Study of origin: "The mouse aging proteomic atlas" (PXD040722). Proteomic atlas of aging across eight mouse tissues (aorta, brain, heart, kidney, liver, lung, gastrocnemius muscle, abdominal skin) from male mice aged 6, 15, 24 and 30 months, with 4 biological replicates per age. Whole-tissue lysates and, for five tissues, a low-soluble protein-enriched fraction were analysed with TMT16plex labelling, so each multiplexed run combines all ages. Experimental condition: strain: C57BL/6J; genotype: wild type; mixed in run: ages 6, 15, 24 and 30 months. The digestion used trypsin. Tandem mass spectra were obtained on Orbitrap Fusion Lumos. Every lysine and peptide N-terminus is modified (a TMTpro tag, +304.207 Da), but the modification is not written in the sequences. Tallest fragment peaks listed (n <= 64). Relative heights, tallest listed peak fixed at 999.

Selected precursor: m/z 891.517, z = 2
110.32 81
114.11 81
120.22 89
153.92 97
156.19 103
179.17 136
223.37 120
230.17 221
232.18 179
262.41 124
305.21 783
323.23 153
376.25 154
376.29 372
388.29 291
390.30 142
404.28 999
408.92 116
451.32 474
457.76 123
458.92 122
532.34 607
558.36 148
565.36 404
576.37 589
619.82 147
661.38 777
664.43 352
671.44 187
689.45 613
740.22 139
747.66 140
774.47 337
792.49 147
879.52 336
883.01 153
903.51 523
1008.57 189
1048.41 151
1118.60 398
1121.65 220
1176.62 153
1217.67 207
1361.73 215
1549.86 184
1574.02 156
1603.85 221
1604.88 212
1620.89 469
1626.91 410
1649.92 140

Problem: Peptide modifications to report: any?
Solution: No, nothing to report.

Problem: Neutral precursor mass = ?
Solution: Neutral mass = 2 × (m/z − 1.00728) = 1781.019 Da.

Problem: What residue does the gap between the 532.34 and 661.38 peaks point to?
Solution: Subtraction gives 129.04, which matches the residue mass of glutamate (E) (129.04).

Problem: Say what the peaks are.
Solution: 451.32 (y(1) +K), 565.36 (y(2) +N), 664.43 (y(3) +V), 792.49 (y(4) +Q), 879.52 (y(5) +S), 1121.65 (y(7) +LE), 404.28 (b(1) +V), 532.34 (b(2) +Q), 661.38 (b(3) +E), 774.47 (b(4) +L), 903.51 (b(5) +E), 1118.60 (b(7) +SQ), 1217.67 (b(8) +V), 1361.73 (y(9)-NH3), 376.29 (a(1)), 883.01 (precursor-NH3²⁺), 305.21 (cleaved tag)

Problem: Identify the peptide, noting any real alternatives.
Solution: VQELESQVNK (99%)

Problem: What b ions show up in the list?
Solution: b1, b2, b3, b4, b5, b7 and b8.

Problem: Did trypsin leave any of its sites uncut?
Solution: It has none.